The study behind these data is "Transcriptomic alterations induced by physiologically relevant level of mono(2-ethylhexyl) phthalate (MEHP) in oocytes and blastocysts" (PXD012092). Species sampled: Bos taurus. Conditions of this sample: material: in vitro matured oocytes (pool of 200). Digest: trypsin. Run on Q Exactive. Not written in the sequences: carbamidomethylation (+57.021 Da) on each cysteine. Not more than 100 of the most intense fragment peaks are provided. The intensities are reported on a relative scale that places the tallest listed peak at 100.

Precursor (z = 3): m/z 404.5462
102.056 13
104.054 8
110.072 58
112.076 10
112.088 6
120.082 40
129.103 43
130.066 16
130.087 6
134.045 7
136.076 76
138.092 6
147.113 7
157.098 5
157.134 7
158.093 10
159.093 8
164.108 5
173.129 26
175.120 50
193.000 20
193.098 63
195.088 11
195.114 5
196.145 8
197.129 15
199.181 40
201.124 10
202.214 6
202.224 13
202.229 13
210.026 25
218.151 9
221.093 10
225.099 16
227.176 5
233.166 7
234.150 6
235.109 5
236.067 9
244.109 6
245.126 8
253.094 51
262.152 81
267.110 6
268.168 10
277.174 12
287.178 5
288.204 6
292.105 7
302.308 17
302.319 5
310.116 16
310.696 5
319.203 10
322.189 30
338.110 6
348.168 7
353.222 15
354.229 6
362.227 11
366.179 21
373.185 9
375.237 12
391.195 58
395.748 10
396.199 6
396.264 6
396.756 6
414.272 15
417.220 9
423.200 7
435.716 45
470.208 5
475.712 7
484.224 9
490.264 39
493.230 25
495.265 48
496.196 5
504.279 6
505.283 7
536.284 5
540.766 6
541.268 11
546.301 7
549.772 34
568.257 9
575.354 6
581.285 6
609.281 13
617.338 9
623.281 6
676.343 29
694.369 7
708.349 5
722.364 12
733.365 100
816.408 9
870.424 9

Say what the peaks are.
{"102.056": "imm. E", "110.072": "imm. H", "112.088": "imm. R-NH3", "158.093": "y1-NH3+", "159.093": "imm. W", "175.120": "y1+", "199.181": "a2+", "227.176": "b2+", "245.126": "y2-NH3+", "262.152": "y2+", "310.116": "int(DHG)", "366.179": "int(LDH)", "373.185": "y3-H2O+", "391.195": "y3+", "423.200": "int(LDHG)", "435.716": "y7++", "484.224": "y8-H2O++", "490.264": "y4+", "493.230": "y8++", "496.196": "int(DHGW)", "536.284": "b5+", "540.766": "y9-H2O++", "549.772": "y9++", "676.343": "y5+", "694.369": "a6+", "722.364": "b6+", "733.365": "y6+", "870.424": "y7+"}

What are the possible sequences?
LLDHGWVESR
Confidence: very high, 99%

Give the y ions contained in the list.
y1, y2, y3, y4, y5, y6, y7, y8 and y9.

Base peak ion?
The signal at m/z 733.365 corresponds to y6+, namely the last 6 residues (GWVESR), charge 1+.